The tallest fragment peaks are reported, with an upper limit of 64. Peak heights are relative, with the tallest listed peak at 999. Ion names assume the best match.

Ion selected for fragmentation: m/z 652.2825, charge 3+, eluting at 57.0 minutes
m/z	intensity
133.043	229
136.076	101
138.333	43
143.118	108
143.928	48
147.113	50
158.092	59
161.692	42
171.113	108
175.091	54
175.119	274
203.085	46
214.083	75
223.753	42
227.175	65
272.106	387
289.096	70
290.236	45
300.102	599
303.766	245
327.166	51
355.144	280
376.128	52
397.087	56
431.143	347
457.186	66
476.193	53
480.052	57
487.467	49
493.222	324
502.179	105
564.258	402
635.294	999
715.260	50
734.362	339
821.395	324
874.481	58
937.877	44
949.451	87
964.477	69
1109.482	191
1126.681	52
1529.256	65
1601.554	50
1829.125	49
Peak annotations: 175.119 is y1 +R, 493.222 is y4 +SC(cam)A, 564.258 is y5 +A, 635.294 is y6 +A, 734.362 is y7 +V, 821.395 is y8 +S, 949.451 is y9 +Q, 1109.482 is y10 +C(cam), 300.102 is b3 +C(pyrocam)GV, 431.143 is b4 +M, 502.179 is b5 +A, 158.092 is y1-NH3, 476.193 is y4-NH3, 715.260 is b8-H2O, 272.106 is a3, 143.118 is int GL-CO, 171.113 is int GL, 175.091 is int MA-CO, 203.085 is int MA, 289.096 is int C(cam)Q, 376.128 is int C(cam)QS, 133.043 is imm. C(cam)
Assignment: C(pyrocam)GVMASSGLC(cam)QSVAASC(cam)AR [70%]
Precursor neutral mass: 1953.826 Da

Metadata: Taxon: Equus caballus. Label-free proteomics of horse cheek tooth dental pulp to characterise protein changes with ageing and dental disease. Teeth came from mature adult, old healthy and diseased (apical infection) horses, with old healthy teeth as age-matched controls for disease. Conditions of this sample: material: dental pulp of cheek tooth; extract: guanidine hydrochloride extract. Digestion protease: trypsin. Instrument used: Q Exactive HF.